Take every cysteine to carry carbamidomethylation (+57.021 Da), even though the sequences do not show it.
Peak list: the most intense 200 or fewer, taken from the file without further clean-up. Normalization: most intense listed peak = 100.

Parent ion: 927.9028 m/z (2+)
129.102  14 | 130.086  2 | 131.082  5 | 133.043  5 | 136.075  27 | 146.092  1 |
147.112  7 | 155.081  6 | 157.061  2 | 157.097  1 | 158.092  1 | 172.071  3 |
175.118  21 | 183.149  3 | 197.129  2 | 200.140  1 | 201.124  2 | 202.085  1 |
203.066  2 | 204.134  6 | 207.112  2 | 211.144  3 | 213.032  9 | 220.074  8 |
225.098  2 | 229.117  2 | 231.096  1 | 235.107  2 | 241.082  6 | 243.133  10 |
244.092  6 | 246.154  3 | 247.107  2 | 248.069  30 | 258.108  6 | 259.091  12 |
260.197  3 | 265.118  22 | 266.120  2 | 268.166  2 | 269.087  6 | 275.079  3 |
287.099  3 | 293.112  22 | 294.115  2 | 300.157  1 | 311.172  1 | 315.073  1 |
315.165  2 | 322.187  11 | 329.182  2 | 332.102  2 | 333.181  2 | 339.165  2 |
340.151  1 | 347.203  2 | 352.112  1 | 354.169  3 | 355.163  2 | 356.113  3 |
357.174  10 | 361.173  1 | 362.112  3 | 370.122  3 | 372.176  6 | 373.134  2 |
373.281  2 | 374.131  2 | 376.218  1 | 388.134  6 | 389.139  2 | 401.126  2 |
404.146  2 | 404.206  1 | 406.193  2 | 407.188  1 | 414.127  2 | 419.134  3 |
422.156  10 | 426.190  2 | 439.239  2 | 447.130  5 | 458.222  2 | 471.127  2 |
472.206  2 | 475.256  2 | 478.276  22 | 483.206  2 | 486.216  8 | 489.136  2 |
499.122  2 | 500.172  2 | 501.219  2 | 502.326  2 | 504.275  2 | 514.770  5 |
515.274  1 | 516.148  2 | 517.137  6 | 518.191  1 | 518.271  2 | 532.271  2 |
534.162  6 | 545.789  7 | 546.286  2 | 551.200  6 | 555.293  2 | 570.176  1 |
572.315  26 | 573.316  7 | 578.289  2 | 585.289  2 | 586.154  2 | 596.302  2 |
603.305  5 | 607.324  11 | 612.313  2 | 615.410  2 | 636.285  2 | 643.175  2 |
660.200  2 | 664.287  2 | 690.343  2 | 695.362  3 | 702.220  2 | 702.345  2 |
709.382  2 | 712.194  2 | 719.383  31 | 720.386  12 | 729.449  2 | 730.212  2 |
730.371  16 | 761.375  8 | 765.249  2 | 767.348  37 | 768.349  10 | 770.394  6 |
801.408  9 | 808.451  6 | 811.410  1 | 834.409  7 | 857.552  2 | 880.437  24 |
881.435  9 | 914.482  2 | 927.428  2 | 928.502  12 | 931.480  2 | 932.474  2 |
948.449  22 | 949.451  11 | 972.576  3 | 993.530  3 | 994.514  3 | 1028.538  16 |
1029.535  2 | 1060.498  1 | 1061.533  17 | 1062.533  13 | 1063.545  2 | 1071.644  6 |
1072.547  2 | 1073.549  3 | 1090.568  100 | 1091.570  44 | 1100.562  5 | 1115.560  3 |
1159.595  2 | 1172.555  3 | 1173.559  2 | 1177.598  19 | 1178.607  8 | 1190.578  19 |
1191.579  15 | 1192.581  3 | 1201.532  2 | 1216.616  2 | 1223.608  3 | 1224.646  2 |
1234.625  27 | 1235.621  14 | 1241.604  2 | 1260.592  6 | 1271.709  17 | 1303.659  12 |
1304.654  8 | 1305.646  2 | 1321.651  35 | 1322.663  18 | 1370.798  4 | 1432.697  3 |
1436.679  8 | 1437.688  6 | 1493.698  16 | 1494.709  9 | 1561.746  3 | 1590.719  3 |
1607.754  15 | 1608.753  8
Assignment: SCNGDSGSPLLCEGVFR
Estimated confidence: 99%
Modified residues: only the fixed ones
Mass error: -6.8 ppm
Neutral mass: 1853.791 Da
Stretches of unproven order: S1-C2, P9-L10, G14-V15
Labelled peaks:
* 1090.568 = y9+
* 1091.570 = y9+ 13C
* 767.348 = y6+
* 1321.651 = y12+
* 248.069 = b2+
* 1234.625 = y11+
* 880.437 = y7+
* 478.276 = y4+
* 175.118 = y1+
* 1177.598 = y10+
* 1322.663 = y12+ 13C
* 1493.698 = y14+
* 1607.754 = y15+
* 1235.621 = y11+ 13C
* 129.102 = GV-CO internal
* 1303.659 = y12-H2O+
* 607.324 = y5+
* 322.187 = y2+
* 768.349 = y6+ 13C
* 1494.709 = y14+ 13C
* 881.435 = y7+ 13C
* 220.074 = a2+
* 1178.607 = y10+ 13C
* 1436.679 = y13+
* 1608.753 = y15+ 13C
* 1304.654 = y12-H2O+ 13C
* 545.789 = y9++
* 517.137 = b5-NH3+
* 534.162 = b5+
* 1437.688 = y13+ 13C
* 447.130 = CNGD internal
* 133.043 = C(cam) immonium
* 362.112 = b3+
* 172.071 = NG internal
* 419.134 = b4+
* 275.079 = CN internal
* 287.099 = NGD internal
* 1590.719 = y15-NH3+
* 1073.549 = y9-NH3+
* 211.144 = PL internal
* 183.149 = PL-CO internal
* 516.148 = b5-H2O+
* 1159.595 = y10-H2O+
* 1072.547 = y9-H2O+
* 765.249 = b8+
* 203.066 = DS internal
* 1216.616 = y11-H2O+
* 401.126 = b4-H2O+
* 332.102 = CNG internal
* 374.131 = NGDS internal
* 660.200 = b7-H2O+
* 546.286 = y9++ 13C
* 158.092 = y1-NH3+
* 157.097 = GV internal

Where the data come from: The sample is from Homo sapiens. Leukocyte subsets isolated from blood by positive magnetic enrichment of CD14, CD4, CD8, CD19 and CD56; quantitative proteome analysis by LC-MS/MS on a Q Exactive. Precursors were fragmented using HCD.